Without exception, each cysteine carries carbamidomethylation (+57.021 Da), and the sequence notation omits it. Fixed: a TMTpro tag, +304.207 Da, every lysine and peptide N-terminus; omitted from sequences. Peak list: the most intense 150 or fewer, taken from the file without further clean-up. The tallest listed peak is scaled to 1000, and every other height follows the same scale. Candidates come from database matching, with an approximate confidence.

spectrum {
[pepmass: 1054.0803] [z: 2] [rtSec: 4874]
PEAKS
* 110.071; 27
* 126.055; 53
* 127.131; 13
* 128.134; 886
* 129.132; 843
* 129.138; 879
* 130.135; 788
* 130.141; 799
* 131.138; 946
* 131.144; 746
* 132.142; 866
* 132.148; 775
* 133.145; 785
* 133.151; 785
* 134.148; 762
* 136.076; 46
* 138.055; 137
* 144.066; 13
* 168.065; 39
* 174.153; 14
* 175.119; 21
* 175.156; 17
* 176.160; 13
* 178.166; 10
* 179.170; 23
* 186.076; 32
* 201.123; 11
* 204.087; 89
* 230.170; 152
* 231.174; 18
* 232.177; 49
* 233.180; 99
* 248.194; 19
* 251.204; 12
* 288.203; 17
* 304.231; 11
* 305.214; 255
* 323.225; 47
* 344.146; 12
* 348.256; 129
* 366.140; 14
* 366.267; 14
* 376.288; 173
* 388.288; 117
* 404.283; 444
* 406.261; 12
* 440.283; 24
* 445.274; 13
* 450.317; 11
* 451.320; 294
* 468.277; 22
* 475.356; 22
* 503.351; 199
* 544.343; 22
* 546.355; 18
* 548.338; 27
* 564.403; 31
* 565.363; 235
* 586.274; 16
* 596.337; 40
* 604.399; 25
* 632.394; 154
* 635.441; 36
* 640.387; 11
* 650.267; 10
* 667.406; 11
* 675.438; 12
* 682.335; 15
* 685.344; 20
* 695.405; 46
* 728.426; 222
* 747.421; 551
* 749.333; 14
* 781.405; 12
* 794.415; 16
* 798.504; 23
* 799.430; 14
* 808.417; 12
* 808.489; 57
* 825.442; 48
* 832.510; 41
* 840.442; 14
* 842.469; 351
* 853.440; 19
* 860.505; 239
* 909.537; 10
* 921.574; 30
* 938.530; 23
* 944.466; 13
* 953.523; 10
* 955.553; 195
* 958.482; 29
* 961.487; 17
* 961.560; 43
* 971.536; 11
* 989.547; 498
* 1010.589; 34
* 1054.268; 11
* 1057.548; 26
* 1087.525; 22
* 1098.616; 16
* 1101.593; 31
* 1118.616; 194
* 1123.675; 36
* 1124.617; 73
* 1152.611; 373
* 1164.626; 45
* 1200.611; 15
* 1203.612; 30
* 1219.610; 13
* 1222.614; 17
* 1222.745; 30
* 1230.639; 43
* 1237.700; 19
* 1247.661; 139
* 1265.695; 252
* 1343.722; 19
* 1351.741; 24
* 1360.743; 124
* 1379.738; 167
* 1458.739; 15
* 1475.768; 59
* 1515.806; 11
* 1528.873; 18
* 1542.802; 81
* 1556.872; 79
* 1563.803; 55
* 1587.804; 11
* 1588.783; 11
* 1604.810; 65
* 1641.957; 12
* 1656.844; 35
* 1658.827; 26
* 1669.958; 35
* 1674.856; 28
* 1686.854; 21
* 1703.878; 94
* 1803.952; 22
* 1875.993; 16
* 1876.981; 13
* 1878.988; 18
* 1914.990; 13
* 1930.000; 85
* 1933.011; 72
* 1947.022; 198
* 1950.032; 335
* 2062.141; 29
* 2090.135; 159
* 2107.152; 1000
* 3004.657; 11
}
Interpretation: VVEDIEYLNYNK
Match confidence: 0.99
Modified residues: only the fixed ones; Calculated monoisotopic mass: 2106.1494 Da; Bonds covered: 11 of 11; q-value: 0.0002; Precursor neutral mass: 2106.146 Da; Stretches of unproven order: none
Fragment ions: 127.131 tag reporter | 128.134 tag reporter | 129.132 tag reporter | 129.138 tag reporter | 130.135 tag reporter | 130.141 tag reporter | 131.138 tag reporter | 131.144 tag reporter | 132.142 tag reporter | 132.148 tag reporter | 133.145 tag reporter | 133.151 tag reporter | 134.148 tag reporter | 136.076 Y immonium | 305.214 tag ion | 344.146 int VED | 376.288 a1 | 404.283 b1 | 451.320 y1 | 475.356 a2 | 503.351 b2 | 548.338 y2-NH3 | 565.363 y2 | 604.399 a3 | 632.394 b3 | 728.426 y3 | 747.421 b4 | 825.442 y4-NH3 | 832.510 a5 | 842.469 y4 | 860.505 b5 | 938.530 y5-NH3 | 955.553 y5 | 971.536 b6-H2O | 989.547 b6 | 1101.593 y6-NH3 | 1118.616 y6 | 1124.617 a7 | 1152.611 b7 | 1230.639 y7-NH3 | 1237.700 a8 | 1247.661 y7 | 1265.695 b8 | 1343.722 y8-NH3 | 1351.741 a9 | 1360.743 y8 | 1379.738 b9 | 1458.739 y9-NH3 | 1475.768 y9 | 1542.802 b10 | 1604.810 y10 | 1656.844 b11 | 1686.854 y11-NH3 | 1703.878 y11 | 2107.152 p

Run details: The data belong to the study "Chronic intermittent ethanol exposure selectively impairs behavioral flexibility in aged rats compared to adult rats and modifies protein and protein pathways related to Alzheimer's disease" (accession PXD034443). Taxonomy: Rattus norvegicus. Sample details: material: hippocampus; time: aged (70 weeks old at start); tmt mix: ethanol gavage and water gavage rats; fraction: 24. For digestion, trypsin was used. Mass spectrometer used: Q Exactive HF.